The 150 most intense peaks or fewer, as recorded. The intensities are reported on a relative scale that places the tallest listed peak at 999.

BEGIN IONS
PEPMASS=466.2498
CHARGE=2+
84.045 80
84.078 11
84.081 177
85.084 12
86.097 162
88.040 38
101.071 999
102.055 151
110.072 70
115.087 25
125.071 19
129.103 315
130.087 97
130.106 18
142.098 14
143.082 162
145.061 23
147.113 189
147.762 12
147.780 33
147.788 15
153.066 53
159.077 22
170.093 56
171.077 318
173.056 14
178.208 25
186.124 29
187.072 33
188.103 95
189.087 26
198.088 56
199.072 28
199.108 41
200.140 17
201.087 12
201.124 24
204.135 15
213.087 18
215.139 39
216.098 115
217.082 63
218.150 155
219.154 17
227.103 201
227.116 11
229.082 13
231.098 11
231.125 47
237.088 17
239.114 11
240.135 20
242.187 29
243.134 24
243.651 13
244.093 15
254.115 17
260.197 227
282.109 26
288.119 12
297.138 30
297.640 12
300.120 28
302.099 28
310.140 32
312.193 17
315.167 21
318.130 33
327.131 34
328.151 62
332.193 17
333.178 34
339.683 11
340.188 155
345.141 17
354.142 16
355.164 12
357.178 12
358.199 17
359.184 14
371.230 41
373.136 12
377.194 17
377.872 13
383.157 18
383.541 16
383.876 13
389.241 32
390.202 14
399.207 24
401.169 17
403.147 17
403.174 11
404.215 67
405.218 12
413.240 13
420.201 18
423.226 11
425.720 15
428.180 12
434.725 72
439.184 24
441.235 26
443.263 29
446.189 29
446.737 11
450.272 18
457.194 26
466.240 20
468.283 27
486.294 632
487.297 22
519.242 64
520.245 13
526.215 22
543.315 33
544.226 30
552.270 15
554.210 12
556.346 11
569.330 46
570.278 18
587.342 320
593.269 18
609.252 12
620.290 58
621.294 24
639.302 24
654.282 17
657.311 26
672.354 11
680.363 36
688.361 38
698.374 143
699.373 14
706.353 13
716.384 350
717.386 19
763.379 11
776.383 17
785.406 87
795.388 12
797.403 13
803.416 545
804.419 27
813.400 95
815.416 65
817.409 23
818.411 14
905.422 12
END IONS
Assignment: KERNAN(+0.98)AK
Match confidence: tentative
Also possible: KERN(+0.98)ANAK [tentative]
Same sequence; the site is what is uncertain.
Peak assignments for the leading candidate: 84.045 = Imm-E-H2O, 84.081 = Imm-K-NH3, 85.084 = Imm-K-NH3 M+1, 102.055 = Imm-E, 129.103 = y1-H2O, 130.087 = y1-NH3, 130.106 = y1-H2O M+1, 147.113 = y1, 200.140 = y2-H2O, 201.124 = y2-NH3, 218.150 = y2, 219.154 = y2 M+1, 240.135 = b2-H2O, 315.167 = y3-H2O, 333.178 = y3, 404.215 = y4, 405.218 = y4 M+1

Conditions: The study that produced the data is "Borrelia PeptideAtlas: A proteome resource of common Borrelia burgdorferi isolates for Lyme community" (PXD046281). The sample was obtained from Borreliella burgdorferi. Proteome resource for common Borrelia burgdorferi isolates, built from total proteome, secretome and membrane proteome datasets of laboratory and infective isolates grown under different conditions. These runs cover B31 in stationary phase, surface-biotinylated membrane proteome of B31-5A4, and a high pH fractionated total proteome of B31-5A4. Recorded for this sample: run type: fraction series; strain: B31-5A4; extract: total proteome, high pH reversed-phase fractionation; fraction: fraction 5.